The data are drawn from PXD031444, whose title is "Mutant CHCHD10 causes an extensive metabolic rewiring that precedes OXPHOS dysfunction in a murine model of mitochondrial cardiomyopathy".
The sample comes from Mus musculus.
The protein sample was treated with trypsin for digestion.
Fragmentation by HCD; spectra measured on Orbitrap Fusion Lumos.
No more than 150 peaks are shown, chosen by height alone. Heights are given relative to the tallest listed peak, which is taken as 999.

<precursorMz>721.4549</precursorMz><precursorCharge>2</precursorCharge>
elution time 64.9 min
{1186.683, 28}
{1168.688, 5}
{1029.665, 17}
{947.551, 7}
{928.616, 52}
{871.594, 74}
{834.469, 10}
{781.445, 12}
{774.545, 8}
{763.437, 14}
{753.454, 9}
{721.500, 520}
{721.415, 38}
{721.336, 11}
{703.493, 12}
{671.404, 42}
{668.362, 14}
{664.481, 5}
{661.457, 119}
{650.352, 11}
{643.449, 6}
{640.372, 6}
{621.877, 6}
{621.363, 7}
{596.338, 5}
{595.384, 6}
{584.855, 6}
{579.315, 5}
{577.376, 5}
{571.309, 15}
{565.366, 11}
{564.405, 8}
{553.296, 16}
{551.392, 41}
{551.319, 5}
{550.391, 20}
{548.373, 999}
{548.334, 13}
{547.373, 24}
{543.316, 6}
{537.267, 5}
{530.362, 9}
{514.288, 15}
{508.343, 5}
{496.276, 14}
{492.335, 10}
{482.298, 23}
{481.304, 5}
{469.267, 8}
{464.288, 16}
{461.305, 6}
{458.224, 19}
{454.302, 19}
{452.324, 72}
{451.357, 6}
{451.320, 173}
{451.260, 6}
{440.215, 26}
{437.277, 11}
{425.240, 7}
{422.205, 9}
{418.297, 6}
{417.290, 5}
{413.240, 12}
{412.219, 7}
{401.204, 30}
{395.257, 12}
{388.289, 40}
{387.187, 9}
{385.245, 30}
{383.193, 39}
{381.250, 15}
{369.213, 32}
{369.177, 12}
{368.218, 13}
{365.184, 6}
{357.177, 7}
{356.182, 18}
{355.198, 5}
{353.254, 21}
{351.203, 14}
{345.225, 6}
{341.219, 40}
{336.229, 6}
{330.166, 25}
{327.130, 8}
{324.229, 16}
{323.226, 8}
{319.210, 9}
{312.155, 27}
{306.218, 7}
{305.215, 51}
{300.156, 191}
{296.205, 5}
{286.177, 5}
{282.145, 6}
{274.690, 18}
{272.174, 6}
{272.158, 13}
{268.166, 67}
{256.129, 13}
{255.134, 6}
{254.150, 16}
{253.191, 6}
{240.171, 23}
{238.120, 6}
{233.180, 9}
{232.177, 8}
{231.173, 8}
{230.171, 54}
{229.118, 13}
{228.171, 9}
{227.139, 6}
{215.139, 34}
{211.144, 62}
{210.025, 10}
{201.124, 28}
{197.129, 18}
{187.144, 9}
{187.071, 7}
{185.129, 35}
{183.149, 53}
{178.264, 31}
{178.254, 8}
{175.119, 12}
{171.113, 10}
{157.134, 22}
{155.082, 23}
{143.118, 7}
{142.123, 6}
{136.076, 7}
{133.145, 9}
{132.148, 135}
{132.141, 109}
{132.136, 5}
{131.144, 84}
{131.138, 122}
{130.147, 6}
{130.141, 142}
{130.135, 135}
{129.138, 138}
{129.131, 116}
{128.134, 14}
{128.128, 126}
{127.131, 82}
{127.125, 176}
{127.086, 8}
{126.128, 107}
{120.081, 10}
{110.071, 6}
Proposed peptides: {"LADLTGPIIPK[TMTpro]": "very high"}
Chemical formula: C61[13C]7H117N13[15N]2O18; Precursor mass error: +5.3 ppm; Protein match: Tropomodulin-1 (Tmod1, P49813); Position in protein: 344-354; Taxon: Mus musculus; Precursor neutral mass: 1440.895 Da; Order not fixed by the main ion series: L1-A2
Ion assignments: 451.320: y1; 548.373: y2; 661.457: y3; 774.545: y4; 871.594: y5; 928.616: y6; 1029.665: y7; 185.129: b2; 300.156: b3; 413.240: b4; 514.288: b5; 571.309: b6; 668.362: b7; 781.445: b8; 530.362: y2-H2O; 643.449: y3-H2O; 282.145: b3-H2O; 496.276: b5-H2O; 553.296: b6-H2O; 650.352: b7-H2O; 763.437: b8-H2O; 157.134: a2; 272.158: a3; 385.245: a4; 543.316: a6; 640.372: a7; 753.454: a8; 127.086: internal-GP-CO; 155.082: internal-GP; 183.149: internal-PI-CO; 187.071: internal-AD; 187.144: internal-LT-CO; 197.129: internal-LT-H2O; 201.124: internal-DL-CO; 211.144: internal-PI; 215.139: internal-LT; 229.118: internal-DL; 238.120: internal-TGP-H2O; 256.129: internal-TGP; 268.166: internal-GPI; 312.155: internal-DLT-H2O; 324.229: internal-PII; 330.166: internal-DLT; 369.213: internal-LTGP; 381.250: internal-GPII; 387.187: internal-DLTG; 401.204: internal-ADLT; 305.215: whole tag; 126.128: reporter; 127.125: reporter; 127.131: reporter; 128.128: reporter; 128.134: reporter; 129.131: reporter; 129.138: reporter; 130.135: reporter; 130.141: reporter; 130.147: reporter; 131.138: reporter; 131.144: reporter; 132.136: reporter; 132.141: reporter; 132.148: reporter; 133.145: reporter; 306.218: whole tag M+1; 452.324: y1 M+1